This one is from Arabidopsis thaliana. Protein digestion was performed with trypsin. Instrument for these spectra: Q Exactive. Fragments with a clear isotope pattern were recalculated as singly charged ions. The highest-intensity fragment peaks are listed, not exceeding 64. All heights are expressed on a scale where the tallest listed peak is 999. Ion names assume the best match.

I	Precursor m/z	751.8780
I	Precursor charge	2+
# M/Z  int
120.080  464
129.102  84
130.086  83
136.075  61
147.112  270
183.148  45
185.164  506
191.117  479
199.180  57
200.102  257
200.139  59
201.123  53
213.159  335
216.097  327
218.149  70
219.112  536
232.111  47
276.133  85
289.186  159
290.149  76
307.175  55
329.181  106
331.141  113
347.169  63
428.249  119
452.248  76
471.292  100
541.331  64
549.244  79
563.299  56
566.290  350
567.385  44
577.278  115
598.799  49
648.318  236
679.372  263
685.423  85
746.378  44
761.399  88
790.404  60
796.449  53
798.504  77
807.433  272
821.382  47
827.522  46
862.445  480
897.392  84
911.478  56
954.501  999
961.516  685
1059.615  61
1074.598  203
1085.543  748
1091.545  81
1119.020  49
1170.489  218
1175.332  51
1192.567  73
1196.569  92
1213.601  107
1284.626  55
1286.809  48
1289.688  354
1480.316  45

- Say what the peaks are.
  147.11: y1 +K, 218.15: y2 +A, 289.19: y3 +A, 452.25: y4 +Y, 566.29: y5 +N, 679.37: y6 +I, 807.43: y7 +Q, 954.50: y8 +F, 1085.54: y9 +M, 1213.60: y10 +Q, 1284.63: y11 +A, 219.11: b2 +AF, 290.15: b3 +A, 549.24: b5 +QM, 129.10: y1-H2O, 130.09: y1-NH3, 200.14: y2-H2O, 201.12: y2-NH3, 790.40: y7-NH3, 191.12: a2, 200.10: internal-AQ, 276.13: internal-FQ, 331.14: internal-AQM, 347.17: internal-FAQ, 120.08: immonium F, 136.08: immonium Y

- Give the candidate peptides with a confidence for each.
  AFAQMFQINYAAK - 0.99

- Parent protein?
  Importin beta-like SAD2 homolog (At3g59020, F4J738), residues 284 to 296 (not unique: other genes encoding it, 1).